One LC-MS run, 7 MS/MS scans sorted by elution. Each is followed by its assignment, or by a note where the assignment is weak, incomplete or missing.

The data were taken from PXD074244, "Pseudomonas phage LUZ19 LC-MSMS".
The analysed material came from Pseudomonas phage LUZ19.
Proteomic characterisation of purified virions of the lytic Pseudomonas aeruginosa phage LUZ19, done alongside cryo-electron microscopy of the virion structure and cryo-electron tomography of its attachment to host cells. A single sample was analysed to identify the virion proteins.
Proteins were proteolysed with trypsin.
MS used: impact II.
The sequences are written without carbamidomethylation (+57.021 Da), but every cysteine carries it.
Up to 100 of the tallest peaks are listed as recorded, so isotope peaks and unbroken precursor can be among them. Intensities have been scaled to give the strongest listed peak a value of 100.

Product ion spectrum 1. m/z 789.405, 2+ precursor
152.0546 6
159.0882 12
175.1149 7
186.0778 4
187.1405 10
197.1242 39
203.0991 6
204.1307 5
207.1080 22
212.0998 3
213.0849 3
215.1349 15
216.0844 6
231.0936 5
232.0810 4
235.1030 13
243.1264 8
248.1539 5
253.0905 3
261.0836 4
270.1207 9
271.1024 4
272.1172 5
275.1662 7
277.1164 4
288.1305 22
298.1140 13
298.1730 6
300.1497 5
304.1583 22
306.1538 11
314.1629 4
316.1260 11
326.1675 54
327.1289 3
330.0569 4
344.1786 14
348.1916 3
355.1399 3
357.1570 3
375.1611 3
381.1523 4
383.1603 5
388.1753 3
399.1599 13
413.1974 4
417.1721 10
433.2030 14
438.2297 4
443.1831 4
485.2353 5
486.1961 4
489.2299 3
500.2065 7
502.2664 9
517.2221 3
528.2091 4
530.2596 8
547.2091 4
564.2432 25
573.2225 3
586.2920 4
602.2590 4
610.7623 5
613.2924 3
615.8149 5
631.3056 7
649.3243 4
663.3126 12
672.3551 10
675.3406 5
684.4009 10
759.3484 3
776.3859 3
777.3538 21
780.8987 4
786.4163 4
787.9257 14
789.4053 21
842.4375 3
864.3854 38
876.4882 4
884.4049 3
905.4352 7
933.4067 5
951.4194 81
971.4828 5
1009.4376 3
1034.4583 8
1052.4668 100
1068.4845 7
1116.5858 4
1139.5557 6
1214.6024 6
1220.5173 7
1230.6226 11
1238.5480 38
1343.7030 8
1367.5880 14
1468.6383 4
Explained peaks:
ion	m/z
y2	204.1307
y3	275.1662
y4	438.2297
y6	649.3243
y10	1116.5858
y11	1230.6226
y11^2	615.8149
y12	1343.7030
y12^2	672.3551
b2	235.1030
b3	348.1916
precursor-NH3^2	780.8987
precursor^2	789.4053
Proposed peptide: SFLND(-h2o)LTRPNYAGK (less likely, 15%); alternatively SFLNDLT(-h2o)RPNYAGK (less likely, 10%); alternatively something else (more likely than not, 75%)
The site of the modification is ambiguous.

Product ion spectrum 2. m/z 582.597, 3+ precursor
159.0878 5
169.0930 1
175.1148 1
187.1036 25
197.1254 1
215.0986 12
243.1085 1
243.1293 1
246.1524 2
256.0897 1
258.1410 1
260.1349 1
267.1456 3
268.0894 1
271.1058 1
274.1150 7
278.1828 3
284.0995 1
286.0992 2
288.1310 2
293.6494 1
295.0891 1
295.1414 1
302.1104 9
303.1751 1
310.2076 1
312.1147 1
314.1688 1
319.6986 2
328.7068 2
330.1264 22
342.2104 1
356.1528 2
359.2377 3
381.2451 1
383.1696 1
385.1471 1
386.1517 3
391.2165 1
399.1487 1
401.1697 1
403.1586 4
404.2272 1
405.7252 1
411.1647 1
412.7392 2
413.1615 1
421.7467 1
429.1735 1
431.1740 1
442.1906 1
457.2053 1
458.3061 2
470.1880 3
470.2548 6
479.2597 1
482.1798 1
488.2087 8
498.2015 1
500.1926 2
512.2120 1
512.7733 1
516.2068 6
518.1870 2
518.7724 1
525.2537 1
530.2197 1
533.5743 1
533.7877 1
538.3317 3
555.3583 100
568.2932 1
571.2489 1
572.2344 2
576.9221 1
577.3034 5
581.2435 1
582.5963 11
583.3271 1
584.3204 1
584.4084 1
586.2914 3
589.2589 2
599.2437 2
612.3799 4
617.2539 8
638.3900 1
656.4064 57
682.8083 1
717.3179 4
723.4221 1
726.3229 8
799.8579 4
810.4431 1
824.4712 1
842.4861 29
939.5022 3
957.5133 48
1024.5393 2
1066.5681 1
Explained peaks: -
Proposed peptide: unknown

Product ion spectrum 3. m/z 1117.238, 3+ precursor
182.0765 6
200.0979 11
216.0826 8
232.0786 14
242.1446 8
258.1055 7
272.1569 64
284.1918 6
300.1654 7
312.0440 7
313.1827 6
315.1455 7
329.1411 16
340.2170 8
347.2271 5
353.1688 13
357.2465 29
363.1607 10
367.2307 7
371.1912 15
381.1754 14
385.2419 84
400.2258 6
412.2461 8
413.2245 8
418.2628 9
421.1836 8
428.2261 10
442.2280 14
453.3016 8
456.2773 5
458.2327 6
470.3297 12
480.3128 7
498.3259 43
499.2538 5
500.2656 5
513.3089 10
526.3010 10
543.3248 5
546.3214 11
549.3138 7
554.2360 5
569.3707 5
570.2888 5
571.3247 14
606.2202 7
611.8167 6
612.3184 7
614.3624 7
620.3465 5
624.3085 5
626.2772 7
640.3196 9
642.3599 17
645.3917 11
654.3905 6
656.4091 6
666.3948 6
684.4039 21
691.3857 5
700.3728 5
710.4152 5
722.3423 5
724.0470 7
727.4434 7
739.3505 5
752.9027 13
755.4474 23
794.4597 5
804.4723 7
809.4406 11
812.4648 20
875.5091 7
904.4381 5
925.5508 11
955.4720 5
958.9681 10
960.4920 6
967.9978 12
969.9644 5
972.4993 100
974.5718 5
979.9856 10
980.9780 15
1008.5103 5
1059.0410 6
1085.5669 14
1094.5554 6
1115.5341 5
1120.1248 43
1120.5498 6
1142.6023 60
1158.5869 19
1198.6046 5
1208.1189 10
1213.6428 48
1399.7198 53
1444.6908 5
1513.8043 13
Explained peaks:
ion	m/z
y3	381.1754
b3	284.1918
b5	549.3138
b6	620.3465
b7	691.3857
b8	804.4723
b9	875.5091
b10	974.5718
b14^2	752.9027
b15^2	809.4406
b19^2	1008.5103
b20^2	1059.0410
b21^2	1094.5554
b22^2	1158.5869
b23^2	1208.1189
b21-H2O^2	1085.5669
Proposed peptide: VIAHQAALAVYTHEIGPDETAQVIAQELQAY (highly likely, 90%)
Elemental formula: C150H233N39O48; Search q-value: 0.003; Order taken from the database: V1-A3, H4-Q5, Y11-E14, G16-E19, I24-L28, Q29-Y31

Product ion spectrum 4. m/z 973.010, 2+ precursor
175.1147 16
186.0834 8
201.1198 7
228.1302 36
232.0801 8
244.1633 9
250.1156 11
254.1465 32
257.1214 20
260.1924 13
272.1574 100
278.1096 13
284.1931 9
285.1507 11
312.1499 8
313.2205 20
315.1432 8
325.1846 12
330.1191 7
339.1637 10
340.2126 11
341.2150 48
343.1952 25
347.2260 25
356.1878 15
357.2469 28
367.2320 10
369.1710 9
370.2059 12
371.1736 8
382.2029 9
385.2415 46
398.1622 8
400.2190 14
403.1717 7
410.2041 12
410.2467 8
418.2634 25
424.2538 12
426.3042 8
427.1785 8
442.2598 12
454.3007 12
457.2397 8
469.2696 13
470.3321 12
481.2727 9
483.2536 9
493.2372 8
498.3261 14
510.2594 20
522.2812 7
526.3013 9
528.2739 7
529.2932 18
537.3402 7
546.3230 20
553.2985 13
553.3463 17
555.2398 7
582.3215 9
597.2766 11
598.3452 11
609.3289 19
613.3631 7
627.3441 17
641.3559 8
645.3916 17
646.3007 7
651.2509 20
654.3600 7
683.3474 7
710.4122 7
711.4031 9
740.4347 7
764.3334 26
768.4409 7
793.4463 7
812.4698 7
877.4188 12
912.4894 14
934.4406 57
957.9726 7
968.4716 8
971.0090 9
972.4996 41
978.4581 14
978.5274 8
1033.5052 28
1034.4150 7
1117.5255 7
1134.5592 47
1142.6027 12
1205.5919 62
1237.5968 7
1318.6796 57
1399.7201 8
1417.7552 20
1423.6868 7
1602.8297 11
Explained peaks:
ion	m/z
y5	651.2509
y6	764.3334
y7	877.4188
y8	934.4406
y9	1033.5052
y10	1134.5592
y11	1205.5919
y12	1318.6796
y13	1417.7552
y15	1602.8297
b3	272.1574
b4	343.1952
b5	400.2190
b6	528.2739
b7	627.3441
b8	740.4347
y10-NH3	1117.5255
y13-H2O	1399.7201
b3-H2O	254.1465
b4-H2O	325.1846
b5-H2O	382.2029
b6-H2O	510.2594
b7-H2O	609.3289
b9-H2O	793.4463
a3	244.1633
int(QVL)	341.2150
int(LAGQ)	370.2059
int(VLAT)	385.2415
Proposed peptide: GTLAGQVLATVGLICNSDR (almost certain, 99%)
Elemental formula: C81H141N25O28S; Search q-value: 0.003; Order taken from the database: G1-L3, C15-R19

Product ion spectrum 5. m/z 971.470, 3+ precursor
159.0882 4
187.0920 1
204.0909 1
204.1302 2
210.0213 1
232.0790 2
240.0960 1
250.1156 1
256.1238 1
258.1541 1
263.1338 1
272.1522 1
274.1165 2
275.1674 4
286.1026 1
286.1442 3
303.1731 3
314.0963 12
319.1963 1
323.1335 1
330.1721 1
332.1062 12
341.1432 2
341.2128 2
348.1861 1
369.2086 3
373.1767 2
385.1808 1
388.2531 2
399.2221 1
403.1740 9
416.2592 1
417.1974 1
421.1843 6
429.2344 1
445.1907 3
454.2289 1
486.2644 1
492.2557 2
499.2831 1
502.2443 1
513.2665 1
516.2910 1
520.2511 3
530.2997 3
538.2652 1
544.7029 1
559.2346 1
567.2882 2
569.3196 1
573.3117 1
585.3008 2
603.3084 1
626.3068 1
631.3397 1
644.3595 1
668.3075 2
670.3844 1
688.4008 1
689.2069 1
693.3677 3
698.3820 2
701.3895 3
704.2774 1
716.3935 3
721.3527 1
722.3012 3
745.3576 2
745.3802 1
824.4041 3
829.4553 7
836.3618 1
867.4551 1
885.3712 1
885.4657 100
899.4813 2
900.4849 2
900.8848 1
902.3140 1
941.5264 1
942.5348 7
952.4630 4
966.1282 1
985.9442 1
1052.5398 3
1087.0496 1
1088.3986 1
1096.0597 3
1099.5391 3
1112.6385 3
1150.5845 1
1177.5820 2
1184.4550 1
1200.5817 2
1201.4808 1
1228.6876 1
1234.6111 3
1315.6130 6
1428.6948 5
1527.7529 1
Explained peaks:
ion	m/z
y2	204.1302
y3	275.1674
y4	388.2531
y6	644.3595
y7	701.3895
y9	829.4553
y10	942.5348
y12	1112.6385
y22^2	1052.5398
y23^2	1096.0597
y24^2	1177.5820
y25^2	1234.6111
b3	332.1062
b4	445.1907
b5	559.2346
b6	722.3012
y5-NH3	499.2831
y23-H2O^2	1087.0496
b3-H2O	314.0963
b6-H2O	704.2774
a4	417.1974
int(AGQQ)	385.1808
Proposed peptide: DSEINYSGPSVGSQILDGILGAGQQIAGK with a potassium ion in place of a proton (+37.956 Da) (unlocalised) (about even, 40%); alternatively something else (about even, 60%)

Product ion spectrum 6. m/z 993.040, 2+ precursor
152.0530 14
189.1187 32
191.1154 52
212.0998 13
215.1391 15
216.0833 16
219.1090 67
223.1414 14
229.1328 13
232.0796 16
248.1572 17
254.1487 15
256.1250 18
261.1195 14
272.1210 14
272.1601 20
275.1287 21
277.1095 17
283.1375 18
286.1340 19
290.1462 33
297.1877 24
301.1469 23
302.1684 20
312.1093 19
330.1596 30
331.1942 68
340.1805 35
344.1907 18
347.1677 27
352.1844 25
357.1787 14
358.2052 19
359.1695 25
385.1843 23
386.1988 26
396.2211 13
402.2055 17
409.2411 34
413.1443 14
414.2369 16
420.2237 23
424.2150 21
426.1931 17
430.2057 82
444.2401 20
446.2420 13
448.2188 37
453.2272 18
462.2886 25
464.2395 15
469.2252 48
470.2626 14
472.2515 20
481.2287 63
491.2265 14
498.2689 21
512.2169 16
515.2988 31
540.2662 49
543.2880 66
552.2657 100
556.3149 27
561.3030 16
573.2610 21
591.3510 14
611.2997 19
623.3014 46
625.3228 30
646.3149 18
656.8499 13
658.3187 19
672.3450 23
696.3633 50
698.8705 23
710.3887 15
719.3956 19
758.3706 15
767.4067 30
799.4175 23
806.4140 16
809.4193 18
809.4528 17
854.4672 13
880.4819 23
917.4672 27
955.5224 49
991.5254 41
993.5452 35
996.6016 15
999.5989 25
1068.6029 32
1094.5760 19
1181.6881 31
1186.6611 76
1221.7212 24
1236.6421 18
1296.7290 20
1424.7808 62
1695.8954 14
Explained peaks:
ion	m/z
y4	331.1942
y8	799.4175
y9	955.5224
y10	1068.6029
y11	1181.6881
y11^2	591.3510
y13	1424.7808
y16	1695.8954
b2	219.1090
b3	290.1462
b4	347.1677
b5	448.2188
b6	561.3030
b9	917.4672
b11	1186.6611
b5-H2O	430.2057
b6-H2O	543.2880
b7-H2O	672.3450
b16-H2O^2	854.4672
a2	191.1154
a5	420.2237
int(GTI-H2O)	254.1487
int(GTI)	272.1601
int(IEN)	357.1787
int(PLEE)	469.2252
int(IENL)	470.2626
int(PLEEA)	540.2662
int(PLEEAA)	611.2997
Proposed peptide: AFAGTIENLIRPLEEAALG (almost certain, 99%)
Elemental formula: C89H145N23O28; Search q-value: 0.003; Order taken from the database: A1-F2, E7-N8, P12-E15, A16-G19

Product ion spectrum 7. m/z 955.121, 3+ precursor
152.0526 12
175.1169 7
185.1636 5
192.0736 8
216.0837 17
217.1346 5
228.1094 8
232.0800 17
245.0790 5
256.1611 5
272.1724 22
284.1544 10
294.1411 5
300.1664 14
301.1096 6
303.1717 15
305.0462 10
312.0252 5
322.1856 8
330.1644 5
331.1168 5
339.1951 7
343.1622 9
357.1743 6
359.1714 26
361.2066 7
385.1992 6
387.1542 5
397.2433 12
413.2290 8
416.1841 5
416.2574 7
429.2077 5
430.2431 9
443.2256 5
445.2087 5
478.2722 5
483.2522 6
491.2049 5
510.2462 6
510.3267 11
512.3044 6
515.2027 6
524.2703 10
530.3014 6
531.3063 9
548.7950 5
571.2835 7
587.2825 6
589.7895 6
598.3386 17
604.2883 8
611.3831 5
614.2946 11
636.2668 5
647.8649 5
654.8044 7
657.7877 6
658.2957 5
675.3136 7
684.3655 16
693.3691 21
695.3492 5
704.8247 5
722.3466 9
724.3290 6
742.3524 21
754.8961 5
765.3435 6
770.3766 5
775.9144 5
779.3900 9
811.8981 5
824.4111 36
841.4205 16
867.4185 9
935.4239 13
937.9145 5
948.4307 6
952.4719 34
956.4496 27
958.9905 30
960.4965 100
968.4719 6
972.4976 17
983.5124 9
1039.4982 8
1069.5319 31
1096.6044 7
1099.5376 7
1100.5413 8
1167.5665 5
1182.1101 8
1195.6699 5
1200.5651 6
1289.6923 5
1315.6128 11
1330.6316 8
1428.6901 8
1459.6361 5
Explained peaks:
ion	m/z
y1	175.1169
y3	303.1717
y4	416.2574
y5	530.3014
y6	693.3691
y7	824.4111
y8	952.4719
y9	1099.5376
y10	1200.5651
y11	1315.6128
y12	1428.6901
b2	300.1664
b3	429.2077
y8-NH3	935.4239
a2	272.1724
int(LDT)	330.1644
y5 isotope	531.3063
y9 isotope	1100.5413
Proposed peptide: LWEDNEKFSWVLDTFQMYNIGAR with an M+1 precursor (highly likely, 90%); alternatively LWEDN(deam)EKFSWVLDTFQMYNIGAR (less likely, 5%)
The extra dalton could be deamidation or an isotope peak.
Elemental formula: C132H188N32O38S; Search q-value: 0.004; Order taken from the database: L1-W2, D4-V11, G21-A22